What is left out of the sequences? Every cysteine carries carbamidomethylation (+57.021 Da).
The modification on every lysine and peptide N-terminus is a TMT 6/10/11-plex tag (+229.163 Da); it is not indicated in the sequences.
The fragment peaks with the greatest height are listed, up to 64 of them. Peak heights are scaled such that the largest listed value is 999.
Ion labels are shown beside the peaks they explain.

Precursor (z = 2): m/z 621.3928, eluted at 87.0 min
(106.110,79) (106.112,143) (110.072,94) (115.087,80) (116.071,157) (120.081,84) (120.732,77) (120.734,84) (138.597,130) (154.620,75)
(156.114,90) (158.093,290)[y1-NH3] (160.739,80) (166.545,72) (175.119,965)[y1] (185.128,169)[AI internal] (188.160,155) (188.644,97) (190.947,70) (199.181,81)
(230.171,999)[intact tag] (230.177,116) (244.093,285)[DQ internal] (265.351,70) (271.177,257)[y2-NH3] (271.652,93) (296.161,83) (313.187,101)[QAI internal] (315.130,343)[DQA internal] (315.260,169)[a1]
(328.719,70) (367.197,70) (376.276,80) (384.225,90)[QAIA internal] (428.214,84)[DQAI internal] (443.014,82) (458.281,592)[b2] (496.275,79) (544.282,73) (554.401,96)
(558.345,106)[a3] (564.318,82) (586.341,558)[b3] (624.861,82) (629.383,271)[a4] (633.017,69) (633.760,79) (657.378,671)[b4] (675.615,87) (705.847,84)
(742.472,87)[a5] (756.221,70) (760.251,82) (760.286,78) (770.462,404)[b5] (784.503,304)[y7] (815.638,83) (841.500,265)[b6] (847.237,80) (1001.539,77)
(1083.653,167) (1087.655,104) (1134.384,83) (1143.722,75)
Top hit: LDQAIALLR (confidence 0.99)
Formula: C53[13C]4H101N14[15N]O15; Mass error: +0.4 ppm; Explained intensity: 64%; Bond coverage: 6 of 8; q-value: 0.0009; Source protein: TIM2 protein (timeout, Q9NAX2); Protein's organism: Drosophila melanogaster; Measured neutral mass: 1240.771 Da

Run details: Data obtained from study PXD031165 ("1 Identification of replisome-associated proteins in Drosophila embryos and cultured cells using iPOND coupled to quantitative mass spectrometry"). Sample species: Drosophila melanogaster. iPOND (isolation of proteins on nascent DNA) coupled to TMT quantitative proteomics was used to identify replication fork-associated proteins in post-MZT Drosophila embryos and cultured S2 cells. EdU pulse-labelled samples were compared with thymidine chase controls across biological replicates multiplexed in one TMT experiment per system. Recorded for this sample: material: whole embryos; time: 3-5 h after egg laying (post-MZT); extract: iPOND streptavidin pull-down of EdU-labelled nascent chromatin; multiplexed conditions: EdU pulse and thymidine chase replicates. Peptides were produced with trypsin as the protease. The peptide ions were fragmented by HCD.